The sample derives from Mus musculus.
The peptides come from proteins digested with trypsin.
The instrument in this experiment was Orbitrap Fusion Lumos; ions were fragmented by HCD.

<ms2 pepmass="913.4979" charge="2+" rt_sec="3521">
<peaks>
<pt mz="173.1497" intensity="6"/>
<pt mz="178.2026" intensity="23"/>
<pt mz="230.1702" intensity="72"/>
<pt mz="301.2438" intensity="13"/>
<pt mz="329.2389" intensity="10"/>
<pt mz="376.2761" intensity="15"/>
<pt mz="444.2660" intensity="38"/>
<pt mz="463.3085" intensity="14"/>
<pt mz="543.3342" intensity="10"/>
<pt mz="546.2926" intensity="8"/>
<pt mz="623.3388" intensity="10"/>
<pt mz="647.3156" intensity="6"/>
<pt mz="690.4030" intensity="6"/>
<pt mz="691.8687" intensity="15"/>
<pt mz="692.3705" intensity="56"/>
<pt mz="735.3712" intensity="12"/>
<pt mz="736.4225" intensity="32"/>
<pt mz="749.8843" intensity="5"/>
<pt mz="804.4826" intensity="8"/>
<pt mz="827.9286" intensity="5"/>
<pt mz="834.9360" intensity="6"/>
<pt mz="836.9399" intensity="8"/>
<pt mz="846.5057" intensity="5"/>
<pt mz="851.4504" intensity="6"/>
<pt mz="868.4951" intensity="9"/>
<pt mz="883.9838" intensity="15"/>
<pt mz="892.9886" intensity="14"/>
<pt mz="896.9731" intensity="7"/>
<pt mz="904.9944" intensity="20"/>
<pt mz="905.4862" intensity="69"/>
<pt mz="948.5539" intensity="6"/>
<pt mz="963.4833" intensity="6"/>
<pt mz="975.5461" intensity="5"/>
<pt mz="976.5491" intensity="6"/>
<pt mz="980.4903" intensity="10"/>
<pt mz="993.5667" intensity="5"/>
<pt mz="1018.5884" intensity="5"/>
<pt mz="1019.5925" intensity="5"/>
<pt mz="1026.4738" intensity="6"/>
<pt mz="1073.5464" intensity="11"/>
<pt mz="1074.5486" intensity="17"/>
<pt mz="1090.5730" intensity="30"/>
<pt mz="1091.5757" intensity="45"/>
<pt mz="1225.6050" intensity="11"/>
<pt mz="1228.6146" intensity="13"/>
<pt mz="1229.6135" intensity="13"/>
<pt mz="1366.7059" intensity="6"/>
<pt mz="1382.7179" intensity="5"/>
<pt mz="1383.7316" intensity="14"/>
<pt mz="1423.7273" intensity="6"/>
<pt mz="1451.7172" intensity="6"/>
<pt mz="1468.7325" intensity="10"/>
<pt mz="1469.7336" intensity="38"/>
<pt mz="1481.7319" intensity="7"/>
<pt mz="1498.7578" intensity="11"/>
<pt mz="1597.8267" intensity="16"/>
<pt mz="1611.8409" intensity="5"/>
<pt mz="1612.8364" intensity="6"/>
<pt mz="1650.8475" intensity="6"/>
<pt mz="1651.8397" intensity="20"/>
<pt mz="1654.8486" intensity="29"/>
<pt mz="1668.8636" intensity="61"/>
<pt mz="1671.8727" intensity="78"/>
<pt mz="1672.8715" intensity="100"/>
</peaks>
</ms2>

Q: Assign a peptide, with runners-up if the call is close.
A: [TMT6plex]-VDVFREDLC[Carbamidomethyl]SK[TMT6plex] [confident, 99%]

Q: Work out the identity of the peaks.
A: 376.28 (y1+), 463.31 (y2+), 623.34 (y3+), 736.42 (y4+), 851.45 (y5+), 980.49 (y6+), 691.87 (y9++), 329.24 (b1+), 444.27 (b2+), 543.33 (b3+), 690.40 (b4+), 846.51 (b5+), 975.55 (b6+), 1090.57 (b7+), 1073.55 (b7-NH3+), 301.24 (a1+), 230.17 (cleaved tag), 976.55 (b6+ 13C)